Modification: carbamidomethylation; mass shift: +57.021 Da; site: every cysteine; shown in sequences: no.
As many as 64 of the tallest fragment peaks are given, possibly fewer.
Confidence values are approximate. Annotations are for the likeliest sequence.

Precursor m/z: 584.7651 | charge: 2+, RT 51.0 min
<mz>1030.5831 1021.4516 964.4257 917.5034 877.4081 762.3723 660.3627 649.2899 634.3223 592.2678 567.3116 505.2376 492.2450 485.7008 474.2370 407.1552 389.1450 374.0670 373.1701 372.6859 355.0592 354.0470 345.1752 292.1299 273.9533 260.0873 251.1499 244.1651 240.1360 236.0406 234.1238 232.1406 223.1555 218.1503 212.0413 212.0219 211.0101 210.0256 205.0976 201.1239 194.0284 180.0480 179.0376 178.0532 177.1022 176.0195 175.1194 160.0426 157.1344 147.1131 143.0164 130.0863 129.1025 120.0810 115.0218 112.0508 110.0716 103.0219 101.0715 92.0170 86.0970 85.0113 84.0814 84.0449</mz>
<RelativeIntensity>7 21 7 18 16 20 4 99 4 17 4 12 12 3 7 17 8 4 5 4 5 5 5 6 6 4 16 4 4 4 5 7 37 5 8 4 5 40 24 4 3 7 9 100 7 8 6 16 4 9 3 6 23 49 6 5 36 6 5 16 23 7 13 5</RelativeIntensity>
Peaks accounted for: y1 +R (175.1194), y2 +G (232.1406), y5 +GSE (505.2376), y6 +S (592.2678), y7 +G (649.2899), y8 +I (762.3723), y9 +D (877.4081), y10 +S (964.4257), y11 +G (1021.4516), b2 +FG (205.0976), b3 +S (292.1299), b4 +D (407.1552), y8-H2O^2 (372.6859), b4-H2O (389.1450), a2 (177.1022), internal GSD (260.0873), internal GSDI (373.1701), immonium E-H2O (84.0449), immonium L/I (86.0970), immonium F (120.0810)
First choice: FGSDIGSGSEGR
Match confidence: confident
Not ruled out: none in contention
Modifications: none; Intensity explained: 42%; Backbone bonds with an ion: 9 of 11; Order not shown by the fragments: G8-E10

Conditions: The specimen is from Nicotiana benthamiana. Experimental condition: material: leaves; extract: immunoprecipitation. The protein sample was treated with trypsin for digestion. Analysis was carried out on Q Exactive.